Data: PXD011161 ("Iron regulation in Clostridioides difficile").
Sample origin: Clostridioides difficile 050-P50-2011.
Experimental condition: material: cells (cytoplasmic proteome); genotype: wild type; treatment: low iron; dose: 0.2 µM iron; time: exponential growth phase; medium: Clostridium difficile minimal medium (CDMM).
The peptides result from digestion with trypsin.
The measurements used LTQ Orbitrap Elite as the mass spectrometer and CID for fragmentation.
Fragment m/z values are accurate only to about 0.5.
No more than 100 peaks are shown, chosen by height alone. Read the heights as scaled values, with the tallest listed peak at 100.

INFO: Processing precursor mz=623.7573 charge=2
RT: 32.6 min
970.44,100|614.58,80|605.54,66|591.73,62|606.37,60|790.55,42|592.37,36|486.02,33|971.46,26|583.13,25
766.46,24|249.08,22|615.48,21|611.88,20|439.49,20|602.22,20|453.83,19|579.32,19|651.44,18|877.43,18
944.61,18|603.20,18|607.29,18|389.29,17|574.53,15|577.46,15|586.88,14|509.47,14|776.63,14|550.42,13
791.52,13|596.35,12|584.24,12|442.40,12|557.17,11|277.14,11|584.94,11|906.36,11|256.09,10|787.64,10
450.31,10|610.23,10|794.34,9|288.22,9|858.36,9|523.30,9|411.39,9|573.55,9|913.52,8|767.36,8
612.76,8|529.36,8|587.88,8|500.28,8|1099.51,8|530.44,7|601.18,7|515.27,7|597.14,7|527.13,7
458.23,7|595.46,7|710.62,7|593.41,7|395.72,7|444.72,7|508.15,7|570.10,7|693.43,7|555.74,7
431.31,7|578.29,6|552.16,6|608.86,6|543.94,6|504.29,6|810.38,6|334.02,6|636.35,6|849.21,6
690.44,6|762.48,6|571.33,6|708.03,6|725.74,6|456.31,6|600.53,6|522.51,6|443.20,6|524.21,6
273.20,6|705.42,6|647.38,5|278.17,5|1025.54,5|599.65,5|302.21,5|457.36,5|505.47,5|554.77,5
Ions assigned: 249.08: a2, 277.14: b2, 288.22: y2, 389.29: y3, 486.02: y8(2+), 504.29: y4, 550.42: y9(2+), 596.35: b5, 614.58: parent-H2O(2+), 651.44: y5, 766.46: y6, 767.36: y6 iso1, 858.36: b7, 913.52: y7, 970.44: y8, 971.46: y8 iso1, 1099.51: y9
Putative peptide: FEGM(ox)DM(ox)DTLR - 99%
Modified residues: oxidation on M4 and oxidation on M6
Monoisotopic mass: 1245.5006 Da
Precursor error: -0.4 ppm
Explained intensity: 29%
Protein match: Alanine--tRNA ligase (alaS, Q18BE7)
Taxon: Clostridioides difficile
Residues whose order the peaks leave open: L9-R10